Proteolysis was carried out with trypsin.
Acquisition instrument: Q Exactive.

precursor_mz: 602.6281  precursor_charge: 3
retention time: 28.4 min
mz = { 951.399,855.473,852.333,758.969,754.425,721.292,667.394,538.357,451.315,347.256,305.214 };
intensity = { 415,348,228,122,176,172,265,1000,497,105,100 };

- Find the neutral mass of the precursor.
  1804.862 Da, calculated as (m/z − 1.00728) × 3.

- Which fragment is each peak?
  451.315 = y1, 667.394 = y3, 754.425 = y4, 855.473 = y5, 721.292 = b6, 852.333 = b7, 951.399 = b8, 305.214 = cleaved tag

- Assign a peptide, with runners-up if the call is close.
  TDSTC[+57.0215]RMVTSESK[+304.2071] (firm, 99%)

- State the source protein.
  Transferrin receptor protein 1 (TFRC, P02786), residues 359 to 371.